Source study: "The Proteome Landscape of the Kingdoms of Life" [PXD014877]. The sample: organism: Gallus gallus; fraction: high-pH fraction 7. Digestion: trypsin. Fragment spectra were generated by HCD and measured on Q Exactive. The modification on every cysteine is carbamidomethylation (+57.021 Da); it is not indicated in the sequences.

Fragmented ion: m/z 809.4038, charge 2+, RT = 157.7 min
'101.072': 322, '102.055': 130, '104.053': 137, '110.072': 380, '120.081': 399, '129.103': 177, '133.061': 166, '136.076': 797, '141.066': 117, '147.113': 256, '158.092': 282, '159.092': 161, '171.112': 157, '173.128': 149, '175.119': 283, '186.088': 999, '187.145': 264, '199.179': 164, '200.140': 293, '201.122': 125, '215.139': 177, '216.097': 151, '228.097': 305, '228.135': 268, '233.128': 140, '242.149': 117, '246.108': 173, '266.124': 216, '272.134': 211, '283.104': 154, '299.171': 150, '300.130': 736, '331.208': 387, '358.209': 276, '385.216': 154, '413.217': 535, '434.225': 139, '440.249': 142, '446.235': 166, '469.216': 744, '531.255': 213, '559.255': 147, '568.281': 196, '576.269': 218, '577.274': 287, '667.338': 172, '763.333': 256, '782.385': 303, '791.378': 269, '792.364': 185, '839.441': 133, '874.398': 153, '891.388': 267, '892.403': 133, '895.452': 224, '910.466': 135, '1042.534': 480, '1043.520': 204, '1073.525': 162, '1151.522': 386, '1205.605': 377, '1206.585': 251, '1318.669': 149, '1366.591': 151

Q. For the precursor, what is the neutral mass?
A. The neutral mass is 1616.793 Da, from (m/z − 1.00728) × 2.

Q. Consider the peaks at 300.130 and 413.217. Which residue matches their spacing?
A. The difference is 113.087, which corresponds to leucine or isoleucine (L/I), residue mass 113.084.

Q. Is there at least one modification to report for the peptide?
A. Modifications to report: none.

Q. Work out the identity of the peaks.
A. y1 +N 133.061, y4 +HQA 469.216, y5 +V 568.281, y7 +DV 782.385, y8 +L 895.452, y9 +F 1042.534, y10 +Y 1205.605, y11 +L 1318.669, b2 +NA 186.088, b3 +N 300.130, b4 +L 413.217, b5 +Y 576.269, b3-NH3 283.104, b5-NH3 559.255, a2 158.092, a3 272.134, int(NL-CO) 200.140, int(NL) 228.135, int(HQ) 266.124, int(ANL) 299.171, Imm-Q 101.072, Imm-H 110.072, Imm-F 120.081, Imm-Y 136.076

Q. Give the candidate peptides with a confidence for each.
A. NANLYFLDVVHQAN (confident)